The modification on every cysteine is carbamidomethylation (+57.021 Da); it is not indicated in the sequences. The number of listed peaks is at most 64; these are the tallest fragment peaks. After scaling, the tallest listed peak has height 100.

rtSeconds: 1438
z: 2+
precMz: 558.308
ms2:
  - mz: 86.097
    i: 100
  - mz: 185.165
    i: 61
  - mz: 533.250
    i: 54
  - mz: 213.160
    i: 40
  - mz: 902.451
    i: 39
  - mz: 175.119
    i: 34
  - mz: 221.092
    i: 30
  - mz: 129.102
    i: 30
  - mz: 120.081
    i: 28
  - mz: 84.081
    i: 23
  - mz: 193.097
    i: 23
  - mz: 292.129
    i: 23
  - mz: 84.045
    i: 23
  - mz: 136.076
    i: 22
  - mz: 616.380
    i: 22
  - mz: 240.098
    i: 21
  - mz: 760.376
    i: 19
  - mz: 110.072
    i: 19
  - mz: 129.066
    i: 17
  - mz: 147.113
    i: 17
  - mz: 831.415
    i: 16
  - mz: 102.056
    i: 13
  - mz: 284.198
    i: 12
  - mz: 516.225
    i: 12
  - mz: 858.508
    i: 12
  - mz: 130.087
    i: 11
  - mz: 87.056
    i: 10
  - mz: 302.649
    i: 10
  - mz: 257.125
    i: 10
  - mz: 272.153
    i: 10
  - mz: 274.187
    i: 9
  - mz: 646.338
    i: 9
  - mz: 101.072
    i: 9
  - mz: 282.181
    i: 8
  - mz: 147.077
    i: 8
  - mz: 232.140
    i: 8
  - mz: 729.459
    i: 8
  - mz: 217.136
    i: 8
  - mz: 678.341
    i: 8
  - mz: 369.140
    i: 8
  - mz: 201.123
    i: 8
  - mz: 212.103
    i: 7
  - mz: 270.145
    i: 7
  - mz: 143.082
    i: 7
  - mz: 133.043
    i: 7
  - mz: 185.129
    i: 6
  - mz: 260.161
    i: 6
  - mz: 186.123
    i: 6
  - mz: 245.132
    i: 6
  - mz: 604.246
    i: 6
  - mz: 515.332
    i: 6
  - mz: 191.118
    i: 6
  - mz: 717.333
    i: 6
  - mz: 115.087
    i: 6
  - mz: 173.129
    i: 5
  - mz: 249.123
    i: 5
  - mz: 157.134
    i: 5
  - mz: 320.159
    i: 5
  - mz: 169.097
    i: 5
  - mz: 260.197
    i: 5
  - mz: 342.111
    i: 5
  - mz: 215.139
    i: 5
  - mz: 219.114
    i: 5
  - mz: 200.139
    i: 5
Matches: {"EQEITQIVR": "high, 95%"}
Mods: none
Chemical formula: C47H82N14O17
Matched intensity: 27%
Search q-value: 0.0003
Observed mass: 1114.601 Da
Order taken from the database: E1-Q2, Q6-I7
Peak assignments:
84.05  immonium E-H2O
86.10  immonium L/I
101.07  immonium Q
102.06  a1
175.12  y1
240.10  b2-H2O
274.19  y2
369.14  b3-H2O
515.33  y4
616.38  y5
729.46  y6
858.51  y7
Likely co-fragmented peptide: VLAANLPCTR [z=2] - b2 213.16, b3 284.20, y4 533.25, y5 646.34, y6 760.38, y7 831.42, y8 902.45

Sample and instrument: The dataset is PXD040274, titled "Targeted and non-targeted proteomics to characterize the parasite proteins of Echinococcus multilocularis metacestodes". This one is from Echinococcus multilocularis. Recorded for this sample: material: metacestode vesicle tissue; method: nanoLC C18, Q Exactive, data-dependent label-free. Protease: trypsin. Fragmentation was carried out by HCD.